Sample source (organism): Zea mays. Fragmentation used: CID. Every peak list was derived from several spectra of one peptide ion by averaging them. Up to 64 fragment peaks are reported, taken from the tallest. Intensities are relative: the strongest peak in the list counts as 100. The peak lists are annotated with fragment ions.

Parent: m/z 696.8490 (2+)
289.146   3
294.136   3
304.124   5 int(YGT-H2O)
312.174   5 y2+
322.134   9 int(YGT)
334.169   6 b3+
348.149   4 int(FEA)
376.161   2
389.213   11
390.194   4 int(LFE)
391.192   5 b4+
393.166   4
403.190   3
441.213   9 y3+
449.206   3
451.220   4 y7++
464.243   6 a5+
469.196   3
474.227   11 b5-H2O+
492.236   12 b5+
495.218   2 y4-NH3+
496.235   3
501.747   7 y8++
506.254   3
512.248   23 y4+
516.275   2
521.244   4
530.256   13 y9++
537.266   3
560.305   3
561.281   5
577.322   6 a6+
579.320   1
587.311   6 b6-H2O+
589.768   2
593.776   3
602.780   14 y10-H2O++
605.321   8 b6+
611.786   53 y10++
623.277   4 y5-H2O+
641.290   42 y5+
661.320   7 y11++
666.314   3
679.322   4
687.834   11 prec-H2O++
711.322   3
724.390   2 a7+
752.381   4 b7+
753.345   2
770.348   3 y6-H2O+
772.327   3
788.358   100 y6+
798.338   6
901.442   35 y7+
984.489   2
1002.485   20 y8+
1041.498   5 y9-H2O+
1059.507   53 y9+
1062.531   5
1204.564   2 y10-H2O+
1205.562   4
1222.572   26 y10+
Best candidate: AVYGTLFEAEHR
Confidence in the match: confident
Modifications: none | Chemical formula: C63H93N17O19 | Calculated mass: 1391.6834 Da | Order not fixed by the main ion series: H11-R12